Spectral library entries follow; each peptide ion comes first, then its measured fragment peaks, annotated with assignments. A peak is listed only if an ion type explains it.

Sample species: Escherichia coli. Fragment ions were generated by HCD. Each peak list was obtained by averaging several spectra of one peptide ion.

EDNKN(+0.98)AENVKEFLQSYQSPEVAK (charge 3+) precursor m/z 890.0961
200.14	7	y2-H2O
209.09	5	internal PE-H2O
217.08	6	a2
218.15	46	y2
227.07	9	b2-H2O
227.10	13	internal PE
240.13	5	internal KE-H2O
243.15	16	internal NK
245.08	11	b2
258.14	9	internal KE
277.12	9	internal EF
317.22	21	y3
326.17	13	internal PEV
341.11	10	b3-H2O
359.12	9	b3
469.20	13	b4-H2O
470.19	8	b4-NH3
487.21	14	b4
518.30	17	internal KEFL
543.31	57	y5
584.23	18	b5-H2O
602.24	21	b5
627.78	11	b11-H2O 2+
630.34	54	y6
636.79	14	b11 2+
655.27	10	b6-H2O
673.28	10	b6
710.32	10	b12 2+
741.38	15	y7-NH3
758.41	33	y7
766.87	9	b13 2+
784.31	9	b7-H2O
802.32	13	b7
808.74	11	y21 3+
822.39	6	b14-NH3 2+
827.43	11	y14 2+
830.90	7	b14 2+
884.09	28	precursor-H2O 3+
916.36	12	b8
921.47	44	y8
990.49	8	y9-H2O
997.42	17	b9-H2O
998.41	17	b9-NH3
1008.50	100	y9
1015.43	29	b9
1034.02	18	y18 2+
1054.49	8	b18-H2O 2+
1063.49	8	b18 2+
1083.03	11	y19-NH3 2+
1091.54	39	y19 2+
1118.55	9	y10-H2O
1119.53	27	y10-NH3
1136.56	67	y10
1143.53	6	b10
1176.54	9	b20 2+
1249.64	37	y11
1396.71	29	y12
1525.75	25	y13
Confidence: confident

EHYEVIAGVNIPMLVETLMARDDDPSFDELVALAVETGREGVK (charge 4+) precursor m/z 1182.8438
344.18	12	internal ETL
384.22	9	internal GVNI
392.18	11	internal YEV
412.16	17	b3-H2O
430.17	42	b3
541.20	39	b4-H2O
559.21	62	b4
615.34	10	y12 2+
630.29	17	a5
640.27	39	b5-H2O
645.36	10	y6
658.28	100	b5
743.37	10	a6
746.42	23	y7
753.35	20	b6-H2O
771.37	64	b6
824.39	12	b7-H2O
842.40	58	b7
875.46	42	y8
899.43	29	b8
974.53	46	y9
998.49	37	b9
1009.03	53	y19 2+
1066.54	10	y20 2+
1112.54	17	b10
1158.65	36	y11
1168.58	45	y32 3+
1178.58	10	precursor-NH3 4+
1178.84	11	precursor-NH3 4+ 13C
1207.57	14	b11-H2O
1225.62	27	b11
1229.69	55	y12
1244.29	14	y34 3+
1244.62	43	y34 3+ 13C
1259.60	9	y23 2+
1296.31	23	y36 3+
1296.65	65	y36 3+ 13C
1320.00	23	y37 3+
1328.76	22	y13
1329.75	13	y13 13C
1348.15	9	b24-NH3 2+
1356.66	15	b24 2+
1433.70	16	y40 3+
1532.24	11	y28 2+
1570.84	10	y15
1581.77	14	y29 2+
1743.85	14	y32-NH3 2+
1752.36	95	y32 2+
1865.91	9	y34 2+
1943.93	9	y36 2+
2017.07	44	y19
Confidence: confident